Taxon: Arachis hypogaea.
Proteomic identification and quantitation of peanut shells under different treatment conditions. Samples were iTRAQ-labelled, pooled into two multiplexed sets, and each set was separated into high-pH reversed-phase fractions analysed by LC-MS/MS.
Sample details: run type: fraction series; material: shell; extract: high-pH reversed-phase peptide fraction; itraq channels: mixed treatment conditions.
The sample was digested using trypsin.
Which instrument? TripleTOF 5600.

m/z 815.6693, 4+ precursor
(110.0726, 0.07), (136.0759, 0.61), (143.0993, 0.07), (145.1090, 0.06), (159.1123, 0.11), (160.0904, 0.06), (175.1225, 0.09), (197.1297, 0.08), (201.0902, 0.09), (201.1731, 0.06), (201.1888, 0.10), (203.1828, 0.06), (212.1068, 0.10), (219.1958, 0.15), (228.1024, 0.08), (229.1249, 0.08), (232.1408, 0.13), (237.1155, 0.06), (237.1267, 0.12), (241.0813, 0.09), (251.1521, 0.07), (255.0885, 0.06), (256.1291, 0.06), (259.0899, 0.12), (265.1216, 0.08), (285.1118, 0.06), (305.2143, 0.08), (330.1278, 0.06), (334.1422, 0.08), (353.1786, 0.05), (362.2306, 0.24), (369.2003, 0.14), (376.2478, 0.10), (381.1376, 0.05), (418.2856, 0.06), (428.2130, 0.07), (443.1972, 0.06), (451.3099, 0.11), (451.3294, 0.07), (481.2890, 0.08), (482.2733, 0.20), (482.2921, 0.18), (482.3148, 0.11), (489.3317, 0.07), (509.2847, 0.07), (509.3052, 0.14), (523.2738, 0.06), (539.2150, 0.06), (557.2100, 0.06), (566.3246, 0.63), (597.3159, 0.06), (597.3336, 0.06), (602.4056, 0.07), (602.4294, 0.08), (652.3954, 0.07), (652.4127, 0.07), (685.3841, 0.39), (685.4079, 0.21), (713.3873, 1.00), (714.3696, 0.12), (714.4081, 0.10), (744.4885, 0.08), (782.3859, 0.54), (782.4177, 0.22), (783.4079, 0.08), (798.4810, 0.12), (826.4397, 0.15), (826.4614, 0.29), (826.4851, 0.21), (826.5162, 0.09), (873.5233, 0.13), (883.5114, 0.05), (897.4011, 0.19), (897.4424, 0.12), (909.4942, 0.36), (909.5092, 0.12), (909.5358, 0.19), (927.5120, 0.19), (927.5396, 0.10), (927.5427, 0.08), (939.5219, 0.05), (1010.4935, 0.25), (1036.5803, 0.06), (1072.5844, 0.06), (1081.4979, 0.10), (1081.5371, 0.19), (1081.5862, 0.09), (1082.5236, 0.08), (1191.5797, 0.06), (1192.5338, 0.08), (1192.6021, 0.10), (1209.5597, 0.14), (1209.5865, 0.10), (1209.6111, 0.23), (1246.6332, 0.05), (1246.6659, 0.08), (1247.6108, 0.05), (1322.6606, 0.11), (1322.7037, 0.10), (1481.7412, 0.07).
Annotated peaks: y2 +GR (232.1408), y3 +H (369.2003), y4 +L (482.2921), y5 +D (597.3159), y7 +GQ (782.3859), y8 +D (897.4011), y9 +L (1010.4935), y10 +A (1081.5371), y11 +Q (1209.5865), y12 +I (1322.6606), y15+++ +SSA (523.2738), b1 +[+304.2054]-G (362.2306), b2 +F (509.3052), b3 +G (566.3246), b4 +F (713.3873), b5 +I (826.4851), b6 +T (927.5120), y11-H2O (1191.5797), b6-H2O (909.5092), b7-H2O (1072.5844), b9-H2O (1246.6332), a5 (798.4810), int(EE-H2O) (241.0813), int(LH) (251.1521), int(EE) (259.0899), int(EEA) (330.1278), int(QALD) (428.2130), imm. H (110.0726), imm. Y (136.0759), intact tag (305.2143)
Best candidate: [+304.2054]-GFGFITYSSVEEASSAIQALDGQDLHGR
Confidence: 0.99
Mass error: +11.7 ppm
Explained intensity: 45%
Bonds covered: 17 of 27
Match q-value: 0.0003